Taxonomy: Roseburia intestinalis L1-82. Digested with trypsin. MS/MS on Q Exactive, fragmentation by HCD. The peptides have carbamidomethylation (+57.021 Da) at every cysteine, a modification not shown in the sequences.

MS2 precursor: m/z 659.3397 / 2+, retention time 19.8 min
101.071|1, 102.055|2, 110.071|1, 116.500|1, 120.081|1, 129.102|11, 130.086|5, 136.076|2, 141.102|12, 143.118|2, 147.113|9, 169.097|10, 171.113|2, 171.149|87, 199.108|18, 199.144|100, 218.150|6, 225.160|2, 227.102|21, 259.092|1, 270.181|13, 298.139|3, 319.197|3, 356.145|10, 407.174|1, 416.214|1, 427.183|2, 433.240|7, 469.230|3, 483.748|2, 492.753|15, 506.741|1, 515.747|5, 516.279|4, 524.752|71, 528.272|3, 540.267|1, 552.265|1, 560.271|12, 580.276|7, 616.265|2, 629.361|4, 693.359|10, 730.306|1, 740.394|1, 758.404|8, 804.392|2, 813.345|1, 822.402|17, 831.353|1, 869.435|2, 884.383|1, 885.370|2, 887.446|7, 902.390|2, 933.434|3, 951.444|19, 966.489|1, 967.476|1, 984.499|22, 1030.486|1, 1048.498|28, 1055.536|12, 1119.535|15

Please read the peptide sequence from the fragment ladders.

The 2+ precursor ion, m/z 659.3397, has neutral mass 1316.665 Da.

The y ions, taken from the C-terminus, build up from water plus a proton (19.018):
y1 147.113: +128.095 = K
y2 218.150: +71.037 = A
y3 319.197: +101.047 = T
y4 433.240: +114.043 = N
y5 580.276: +147.036 = M(+15.99)
y6 693.359: +113.083 = L/I
y7 822.402: +129.043 = E
y8 951.444: +129.042 = E
y9 1048.498: +97.054 = P
y10 1119.535: +71.037 = A
Delta mass, final y ion to intact peptide (MH+): 198.14 = a mass that would fit V + V

Reading from the N-terminal end, the b series starts at a proton (1.007):
b2 199.144: +198.137 = a mass that would fit V + V
b3 270.181: +71.037 = A

Together the steps give [198.137 Da]APEELM(ox)NTAK, with each open stretch written as its mass. Leu and Ile weigh the same, so both are written L.

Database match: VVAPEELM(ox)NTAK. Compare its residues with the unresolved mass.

198.137 = VV (calculated 198.137)
Peptide mass: 1316.665 Da (calculated).

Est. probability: 99%
Matched peaks: y_1 +K at 147.113, y_2 +A at 218.150, y_3 +T at 319.197, y_4 +N at 433.240, y_5 +M(ox) at 580.276, y_6 +L at 693.359, y_7 +E at 822.402, y_8 +E at 951.444, y_9 +P at 1048.498, y_9^2+ at 524.752, y_10 +A at 1119.535, y_10^2+ at 560.271, b_2 +VV at 199.144, b_3 +A at 270.181, y_1-H2O at 129.102, y_1-NH3 at 130.086, y_4-NH3 at 416.214, y_5-CH4SO at 516.279, y_6-CH4SO at 629.361, y_7-CH4SO at 758.404, y_7-H2O at 804.392, y_8-CH4SO at 887.446, y_8-H2O at 933.434, y_9-CH4SO at 984.499, y_9-H2O at 1030.486, y_9-CH4SO^2+ at 492.753, y_9-H2O^2+ at 515.747, y_10-CH4SO at 1055.536, y_10-CH4SO^2+ at 528.272, a_2 at 171.149, int(AP-CO) at 141.102, int(VA-CO) at 143.118, int(AP) at 169.097, int(VA) at 171.113, int(PE-CO) at 199.108, int(PE) at 227.102, int(EE) at 259.092, int(APE) at 298.139, int(PEE) at 356.145, int(APEE) at 427.183, int(PEEL) at 469.230, int(PEELM(ox)) at 616.265, int(PEELM(ox)N) at 730.306, immonium E at 102.055